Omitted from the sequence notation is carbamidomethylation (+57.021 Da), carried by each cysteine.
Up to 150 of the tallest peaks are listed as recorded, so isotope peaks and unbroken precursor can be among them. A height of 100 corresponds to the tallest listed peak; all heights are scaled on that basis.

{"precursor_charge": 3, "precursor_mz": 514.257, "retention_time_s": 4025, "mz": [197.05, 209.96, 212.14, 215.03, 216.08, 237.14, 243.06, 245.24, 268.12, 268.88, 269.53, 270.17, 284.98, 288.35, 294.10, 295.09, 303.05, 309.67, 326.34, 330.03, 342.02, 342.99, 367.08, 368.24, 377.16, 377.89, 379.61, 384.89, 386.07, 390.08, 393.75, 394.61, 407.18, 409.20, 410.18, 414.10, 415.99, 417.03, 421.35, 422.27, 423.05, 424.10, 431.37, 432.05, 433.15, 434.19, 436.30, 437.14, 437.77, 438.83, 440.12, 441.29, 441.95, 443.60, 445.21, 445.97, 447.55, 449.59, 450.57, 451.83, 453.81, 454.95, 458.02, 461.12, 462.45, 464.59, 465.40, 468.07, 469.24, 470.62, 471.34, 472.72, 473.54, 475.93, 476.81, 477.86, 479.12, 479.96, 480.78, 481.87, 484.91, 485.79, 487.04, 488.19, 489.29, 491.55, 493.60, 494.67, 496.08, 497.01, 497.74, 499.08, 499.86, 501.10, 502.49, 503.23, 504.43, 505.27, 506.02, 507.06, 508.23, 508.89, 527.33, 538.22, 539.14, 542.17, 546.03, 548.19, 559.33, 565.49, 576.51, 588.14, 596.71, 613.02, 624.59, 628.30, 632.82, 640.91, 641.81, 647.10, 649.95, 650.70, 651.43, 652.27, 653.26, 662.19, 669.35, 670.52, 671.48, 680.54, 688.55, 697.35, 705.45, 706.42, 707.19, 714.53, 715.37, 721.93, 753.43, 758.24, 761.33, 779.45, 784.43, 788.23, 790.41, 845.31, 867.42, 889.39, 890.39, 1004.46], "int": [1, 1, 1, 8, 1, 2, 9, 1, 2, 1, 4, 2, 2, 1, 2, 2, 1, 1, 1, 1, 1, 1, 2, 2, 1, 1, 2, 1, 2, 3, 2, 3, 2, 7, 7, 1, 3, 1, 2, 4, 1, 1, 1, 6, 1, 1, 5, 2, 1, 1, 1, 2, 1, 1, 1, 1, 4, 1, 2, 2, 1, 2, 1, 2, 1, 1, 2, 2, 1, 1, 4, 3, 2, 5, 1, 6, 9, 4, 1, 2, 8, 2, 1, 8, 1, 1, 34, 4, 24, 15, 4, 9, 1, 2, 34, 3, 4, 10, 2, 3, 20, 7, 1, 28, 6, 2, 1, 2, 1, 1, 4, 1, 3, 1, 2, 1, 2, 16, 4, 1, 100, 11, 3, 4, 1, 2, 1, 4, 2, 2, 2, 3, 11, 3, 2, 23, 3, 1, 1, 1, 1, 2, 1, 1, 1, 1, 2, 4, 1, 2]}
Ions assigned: 538.22 = y4 | 652.27 = y5 | 649.95 = y10 2+ | 714.53 = y11 2+ | 243.06 = b2 | 390.08 = b3 | 889.39 = b7 | 502.49 = b8 2+ | 640.91 = y10-H2O 2+ | 705.45 = y11-H2O 2+ | 215.03 = a2 | 493.60 = b8-H2O 2+ or b8-NH3 2+ | 539.14 = y4 isotope | 653.26 = y5 isotope | 890.39 = b7 isotope
Proposed peptides:
1. LEFHFNTNPFFK - very high
Modified residues: none; Share of listed intensity explained: 43%; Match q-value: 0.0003; Observed mass: 1539.749 Da

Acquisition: Only two runs are present: one labelled as a control and one labelled 'PDSSalt', probably a salt treatment or a different sample type. Cleaved with trypsin. The method of fragmentation was CID. Fragment masses are of low resolution, good to about 0.5 m/z.